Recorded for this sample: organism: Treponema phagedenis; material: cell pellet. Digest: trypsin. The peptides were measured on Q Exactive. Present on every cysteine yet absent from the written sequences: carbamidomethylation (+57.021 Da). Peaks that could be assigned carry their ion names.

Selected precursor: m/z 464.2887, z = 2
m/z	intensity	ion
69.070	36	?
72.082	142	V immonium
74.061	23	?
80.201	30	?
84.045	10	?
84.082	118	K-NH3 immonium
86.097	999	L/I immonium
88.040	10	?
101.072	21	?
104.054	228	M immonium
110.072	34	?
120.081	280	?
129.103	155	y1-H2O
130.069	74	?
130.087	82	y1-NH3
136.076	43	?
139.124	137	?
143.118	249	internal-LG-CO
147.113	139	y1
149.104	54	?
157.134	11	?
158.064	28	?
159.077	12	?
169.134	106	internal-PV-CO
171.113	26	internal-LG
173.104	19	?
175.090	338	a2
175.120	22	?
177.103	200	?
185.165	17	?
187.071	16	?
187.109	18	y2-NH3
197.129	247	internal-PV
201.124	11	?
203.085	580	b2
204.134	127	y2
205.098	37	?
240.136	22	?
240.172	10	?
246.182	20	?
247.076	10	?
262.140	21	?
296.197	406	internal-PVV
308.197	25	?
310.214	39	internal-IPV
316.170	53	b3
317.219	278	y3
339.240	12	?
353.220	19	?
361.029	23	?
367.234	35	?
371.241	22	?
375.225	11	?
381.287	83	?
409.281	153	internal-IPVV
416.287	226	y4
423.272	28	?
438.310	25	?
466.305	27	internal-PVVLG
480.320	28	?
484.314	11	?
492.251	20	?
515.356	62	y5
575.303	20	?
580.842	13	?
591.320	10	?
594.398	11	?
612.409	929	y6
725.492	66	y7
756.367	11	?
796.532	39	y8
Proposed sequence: MAIPVVLGK
Reliability: 99%
PTMs: none; Molecular formula: C43H78N10O10S; Calculated monoisotopic mass: 926.5623 Da; Explained intensity: 78%; Backbone bonds with an ion: 8 of 8; Observed mass: 926.563 Da; Residues whose order the peaks leave open: none